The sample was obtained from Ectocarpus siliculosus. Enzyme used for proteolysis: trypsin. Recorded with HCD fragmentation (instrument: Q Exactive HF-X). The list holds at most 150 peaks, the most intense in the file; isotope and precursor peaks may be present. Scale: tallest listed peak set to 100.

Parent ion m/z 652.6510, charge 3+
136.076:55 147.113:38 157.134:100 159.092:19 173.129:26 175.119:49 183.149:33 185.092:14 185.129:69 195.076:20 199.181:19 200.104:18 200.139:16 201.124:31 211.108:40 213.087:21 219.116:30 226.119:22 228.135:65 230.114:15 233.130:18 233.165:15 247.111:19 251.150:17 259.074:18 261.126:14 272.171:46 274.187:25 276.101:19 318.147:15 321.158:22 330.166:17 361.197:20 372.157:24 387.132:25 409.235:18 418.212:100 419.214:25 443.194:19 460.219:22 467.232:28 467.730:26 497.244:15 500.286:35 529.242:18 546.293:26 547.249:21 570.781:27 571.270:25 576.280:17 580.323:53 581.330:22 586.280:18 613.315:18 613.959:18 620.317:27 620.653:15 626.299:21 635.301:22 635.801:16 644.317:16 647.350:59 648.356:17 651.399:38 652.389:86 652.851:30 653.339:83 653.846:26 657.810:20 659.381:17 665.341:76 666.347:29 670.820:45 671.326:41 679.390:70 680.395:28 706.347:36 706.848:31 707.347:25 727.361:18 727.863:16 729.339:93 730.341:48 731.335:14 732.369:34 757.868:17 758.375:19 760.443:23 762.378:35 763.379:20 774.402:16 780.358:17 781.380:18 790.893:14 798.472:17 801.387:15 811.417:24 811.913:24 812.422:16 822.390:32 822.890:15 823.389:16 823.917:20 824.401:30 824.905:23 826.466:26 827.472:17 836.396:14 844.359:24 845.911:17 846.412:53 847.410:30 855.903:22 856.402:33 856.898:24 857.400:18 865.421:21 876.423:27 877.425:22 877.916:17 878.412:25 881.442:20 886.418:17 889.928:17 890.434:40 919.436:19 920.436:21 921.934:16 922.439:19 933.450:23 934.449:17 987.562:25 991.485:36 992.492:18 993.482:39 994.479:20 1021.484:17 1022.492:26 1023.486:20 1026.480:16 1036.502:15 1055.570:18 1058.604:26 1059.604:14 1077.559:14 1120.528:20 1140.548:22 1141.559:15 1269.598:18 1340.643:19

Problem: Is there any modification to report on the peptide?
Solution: Yes. Modification(s): oxidation on M4 and propionamide on C15.

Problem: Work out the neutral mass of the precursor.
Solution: 1954.931 Da. Working: subtract the proton mass 1.00728 from the m/z, then multiply by 3.

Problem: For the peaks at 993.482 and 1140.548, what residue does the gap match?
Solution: Taking the difference yields 147.066, in agreement with phenylalanine (F), residue mass 147.068.

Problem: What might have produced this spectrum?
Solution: VQQM(+15.99)LAEFFNGKEPC(+71.04)K (0.90)

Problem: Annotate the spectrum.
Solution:
y1 147.113
y2 321.158
y3 418.212
y4 547.249
y6 732.369
y7 846.412
y8 993.482
y8^2 497.244
y9 1140.548
y9^2 570.781
y10 1269.598
y10^2 635.301
y11 1340.643
y11^2 670.820
y12^2 727.361
b2 228.135
y4-H2O 529.242
y10-H2O^2 626.299
y14-H2O^2 855.903
y14-NH3^2 856.402
y15-NH3^2 920.436
b2-NH3 211.108
a2 200.139
int(QM(+15.99)LA) 460.219
y3+i 419.214
y10^2+i 635.801
y11^2+i 671.326
y12^2+i 727.863
y7+i 847.410
y14-NH3^2+i 856.898
y14-NH3^2+2i 857.400
y8+i 994.479
y9+i 1141.559

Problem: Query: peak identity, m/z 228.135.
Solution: The ion b2 accounts for m/z 228.135: the first 2 residues (VQ), charge 1+.

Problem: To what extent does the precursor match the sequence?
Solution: The theoretical m/z is 652.6500, which gives an error of +1.6 ppm.

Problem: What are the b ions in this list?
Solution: b2.